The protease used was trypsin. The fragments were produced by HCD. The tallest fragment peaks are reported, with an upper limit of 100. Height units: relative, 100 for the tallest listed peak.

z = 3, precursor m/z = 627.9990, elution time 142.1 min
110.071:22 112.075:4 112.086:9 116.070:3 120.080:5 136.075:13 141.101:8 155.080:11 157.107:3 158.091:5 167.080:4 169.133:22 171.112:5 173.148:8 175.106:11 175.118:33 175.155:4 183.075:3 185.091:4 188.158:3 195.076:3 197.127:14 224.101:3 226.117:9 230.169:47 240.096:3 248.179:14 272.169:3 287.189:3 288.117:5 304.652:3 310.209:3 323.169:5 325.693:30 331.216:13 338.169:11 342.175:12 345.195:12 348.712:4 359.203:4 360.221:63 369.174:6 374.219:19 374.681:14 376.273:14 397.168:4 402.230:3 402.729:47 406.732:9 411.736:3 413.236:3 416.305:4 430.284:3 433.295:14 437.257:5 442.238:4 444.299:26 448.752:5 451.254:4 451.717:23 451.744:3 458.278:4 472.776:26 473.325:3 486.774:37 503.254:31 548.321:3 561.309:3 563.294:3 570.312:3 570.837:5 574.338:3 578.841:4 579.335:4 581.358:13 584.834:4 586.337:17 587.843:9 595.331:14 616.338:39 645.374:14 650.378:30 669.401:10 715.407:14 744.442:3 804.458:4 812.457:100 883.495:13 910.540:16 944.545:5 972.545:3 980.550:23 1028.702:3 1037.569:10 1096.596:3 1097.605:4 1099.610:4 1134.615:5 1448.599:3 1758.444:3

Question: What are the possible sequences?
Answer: (tmt)-TLHS(ph)PGPAPVLGSPSR
Conf.: very high, 99%

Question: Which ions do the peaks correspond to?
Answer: y1 +R 175.118, y3 +PS 359.203, y5 +GS 503.254, y6 +L 616.338, y7 +V 715.407, y8 +P 812.457, y8(2+) 406.732, y9 +A 883.495, y10 +P 980.550, y11 +G 1037.569, y12 +P 1134.615, b1 +(tmt)-T 331.216, b2 +L 444.299, b3 +H 581.358, b4(2+) +S(ph) 374.681, b6(2+) +PG 451.717, y1-H2O 157.107, y1-NH3 158.091, y3-NH3 342.175, b4-H3PO4 650.378, b4-H3PO4(2+) 325.693, b5-H3PO4(2+) 374.219, b6-H3PO4 804.458, b6-H3PO4(2+) 402.729, b7-H3PO4(2+) 451.254, b8-H3PO4 972.545, b8-H3PO4(2+) 486.774, b10-H3PO4(2+) 584.834, a2 416.305, precursor-H3PO4(3+) 595.331, int PG 155.080, int SP-H2O 167.080, int PV-CO 169.133, int LG 171.112, int SP 185.091, int PV 197.127, int GPA 226.117, int PVL 310.209, int PGPA 323.169, imm. H 110.071, imm. R-NH3 112.086, tag ion 230.169